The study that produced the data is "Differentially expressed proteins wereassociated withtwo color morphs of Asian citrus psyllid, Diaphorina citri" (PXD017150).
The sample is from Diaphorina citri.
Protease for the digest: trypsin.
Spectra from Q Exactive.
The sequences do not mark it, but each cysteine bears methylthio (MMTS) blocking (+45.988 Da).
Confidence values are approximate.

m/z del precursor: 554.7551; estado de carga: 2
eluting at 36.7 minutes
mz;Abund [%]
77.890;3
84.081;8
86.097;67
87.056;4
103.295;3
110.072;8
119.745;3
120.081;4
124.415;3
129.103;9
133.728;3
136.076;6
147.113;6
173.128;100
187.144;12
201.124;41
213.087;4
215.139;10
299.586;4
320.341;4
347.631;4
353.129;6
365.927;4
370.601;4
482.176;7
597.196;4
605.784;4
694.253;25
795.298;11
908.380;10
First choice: SLLTPDEGCK - secure, 99%
Modifications: only the fixed ones
Chemical formula: C45H77N11O17S2
Calculated mass: 1107.4940 Da
From protein: Aconitate hydratase, mitochondrial (LOC103510188, A0A3Q0IZI1)
Residues: 330-339
Taxon: Diaphorina citri
Neutral mass: 1107.496 Da
Labelled peaks:
- y1, 147.113
- y3, 353.129
- y4, 482.176
- y5, 597.196
- y6, 694.253
- y6^2, 347.631
- y7, 795.298
- y8, 908.380
- b2, 201.124
- y1-H2O, 129.103
- a2, 173.128
- int(LT-CO), 187.144
- int(PD), 213.087
- int(LT), 215.139
- immonium K-NH3, 84.081
- immonium L/I, 86.097